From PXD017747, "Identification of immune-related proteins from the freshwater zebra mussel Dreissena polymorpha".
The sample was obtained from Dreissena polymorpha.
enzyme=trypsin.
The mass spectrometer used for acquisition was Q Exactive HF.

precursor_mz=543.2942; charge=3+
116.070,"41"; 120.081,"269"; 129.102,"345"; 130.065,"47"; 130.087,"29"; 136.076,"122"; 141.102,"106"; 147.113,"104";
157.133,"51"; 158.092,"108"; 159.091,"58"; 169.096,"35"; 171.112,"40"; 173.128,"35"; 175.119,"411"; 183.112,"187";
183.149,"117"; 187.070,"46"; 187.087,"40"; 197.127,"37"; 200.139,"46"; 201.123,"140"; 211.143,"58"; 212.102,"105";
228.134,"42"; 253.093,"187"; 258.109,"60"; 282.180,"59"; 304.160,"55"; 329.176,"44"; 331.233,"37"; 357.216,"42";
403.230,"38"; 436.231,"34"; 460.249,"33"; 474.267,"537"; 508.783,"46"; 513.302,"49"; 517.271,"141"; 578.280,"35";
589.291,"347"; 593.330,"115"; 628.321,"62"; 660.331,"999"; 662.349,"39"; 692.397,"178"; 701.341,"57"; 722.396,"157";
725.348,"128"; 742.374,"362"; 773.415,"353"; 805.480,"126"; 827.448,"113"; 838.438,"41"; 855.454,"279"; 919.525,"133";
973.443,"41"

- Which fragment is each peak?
  175.12 y1, 304.16 y2, 403.23 y3, 474.27 y4, 589.29 y5, 660.33 y6, 773.42 y7, 357.22 b3, 513.30 b5, 628.32 b6, 742.37 b7, 855.45 b8, 158.09 y1-17, 211.14 b2-17, 725.35 b7-17, 838.44 b8-17, 171.11 int(AV), 187.07 int(EG), 200.14 int(NL-28), 228.13 int(NL), 258.11 int(ADA)

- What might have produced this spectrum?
  KVEGVDNLIADAVER - secure, 99%

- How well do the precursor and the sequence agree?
  That is an error of +1.9 ppm, since the calculated m/z is 543.2932.

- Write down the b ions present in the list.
  b3, b5, b6, b7 and b8.

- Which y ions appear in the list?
  y1, y2, y3, y4, y5, y6 and y7.